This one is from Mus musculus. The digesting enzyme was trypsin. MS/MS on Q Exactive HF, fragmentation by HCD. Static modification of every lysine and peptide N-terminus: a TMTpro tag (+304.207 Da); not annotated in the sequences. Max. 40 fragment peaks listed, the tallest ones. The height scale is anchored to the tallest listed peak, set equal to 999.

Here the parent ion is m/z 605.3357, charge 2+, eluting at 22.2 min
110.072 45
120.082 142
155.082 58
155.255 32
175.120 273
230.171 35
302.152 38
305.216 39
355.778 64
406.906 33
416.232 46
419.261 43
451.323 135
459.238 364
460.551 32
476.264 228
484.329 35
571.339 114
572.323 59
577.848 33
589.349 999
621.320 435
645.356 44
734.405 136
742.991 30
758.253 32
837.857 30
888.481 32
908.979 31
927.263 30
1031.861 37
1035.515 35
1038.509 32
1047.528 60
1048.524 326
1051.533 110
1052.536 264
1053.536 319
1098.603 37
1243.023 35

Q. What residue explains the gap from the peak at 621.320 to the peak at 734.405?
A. Observed 113.085, residue mass 113.084, matched to leucine or isoleucine (L/I).

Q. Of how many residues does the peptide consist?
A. It contains 8 residues.

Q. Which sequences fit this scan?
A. NSDLPGFR - 0.98

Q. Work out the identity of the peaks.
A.
120.082  F immonium
155.082  int. PG
175.120  y1
302.152  int. PGF
305.216  tag ion
419.261  b1
459.238  y4-NH3
476.264  y4
572.323  y5-NH3
589.349  y5
621.320  b3
734.405  b4
888.481  b6

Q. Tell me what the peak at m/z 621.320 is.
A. What appears at m/z 621.320 is b3, namely the first 3 residues (NSD), charge 1+.

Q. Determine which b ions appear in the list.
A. b1, b3, b4 and b6.

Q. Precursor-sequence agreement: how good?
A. From the calculated m/z, 605.3310, an error of +7.8 ppm follows.